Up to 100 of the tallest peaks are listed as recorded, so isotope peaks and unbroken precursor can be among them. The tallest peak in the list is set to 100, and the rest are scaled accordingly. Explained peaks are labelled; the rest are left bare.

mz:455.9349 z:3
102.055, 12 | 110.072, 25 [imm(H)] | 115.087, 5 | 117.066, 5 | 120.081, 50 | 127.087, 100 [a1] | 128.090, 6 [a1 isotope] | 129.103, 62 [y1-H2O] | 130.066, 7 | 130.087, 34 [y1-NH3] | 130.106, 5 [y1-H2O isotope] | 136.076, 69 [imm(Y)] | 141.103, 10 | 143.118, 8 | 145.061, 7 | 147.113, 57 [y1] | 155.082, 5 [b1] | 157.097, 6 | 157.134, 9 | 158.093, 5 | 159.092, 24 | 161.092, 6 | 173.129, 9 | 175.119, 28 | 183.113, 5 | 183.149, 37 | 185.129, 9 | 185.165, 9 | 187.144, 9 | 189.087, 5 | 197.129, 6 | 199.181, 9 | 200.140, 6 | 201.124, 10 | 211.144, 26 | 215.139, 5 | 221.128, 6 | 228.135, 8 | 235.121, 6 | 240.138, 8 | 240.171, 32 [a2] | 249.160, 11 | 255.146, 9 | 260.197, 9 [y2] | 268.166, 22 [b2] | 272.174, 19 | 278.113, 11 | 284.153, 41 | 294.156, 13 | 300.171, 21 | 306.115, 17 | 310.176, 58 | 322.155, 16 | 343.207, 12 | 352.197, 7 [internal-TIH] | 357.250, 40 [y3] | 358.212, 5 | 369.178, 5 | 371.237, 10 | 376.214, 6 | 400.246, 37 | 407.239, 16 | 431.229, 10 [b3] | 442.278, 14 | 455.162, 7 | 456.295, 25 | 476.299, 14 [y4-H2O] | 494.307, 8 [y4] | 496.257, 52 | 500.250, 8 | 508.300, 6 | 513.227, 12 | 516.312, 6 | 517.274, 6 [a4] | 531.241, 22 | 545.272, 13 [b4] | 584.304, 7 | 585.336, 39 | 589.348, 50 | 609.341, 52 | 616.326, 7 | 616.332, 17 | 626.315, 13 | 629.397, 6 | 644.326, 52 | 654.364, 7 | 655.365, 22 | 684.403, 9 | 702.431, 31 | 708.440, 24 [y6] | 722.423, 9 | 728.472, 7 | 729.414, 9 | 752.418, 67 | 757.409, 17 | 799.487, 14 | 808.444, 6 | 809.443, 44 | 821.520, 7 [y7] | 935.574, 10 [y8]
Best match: [Carbamidomethyl]-PLYNITIHPLK, highly likely, 90%
Calculated mass: 1364.7816 Da; Precursor error: +0.9 ppm; Matched intensity: 30%; Bonds covered: 9 of 10; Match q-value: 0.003; Organism: Trypanosoma brucei

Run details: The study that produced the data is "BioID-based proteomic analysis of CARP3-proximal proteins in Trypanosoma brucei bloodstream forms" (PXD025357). This sample is of Trypanosoma brucei origin. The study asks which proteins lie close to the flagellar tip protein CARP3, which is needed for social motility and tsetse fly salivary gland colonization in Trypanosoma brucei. The digestion used trypsin. The instrument in this experiment was Q Exactive. Multiply charged fragments may be listed at their singly charged m/z, since the data were charge-deconvoluted.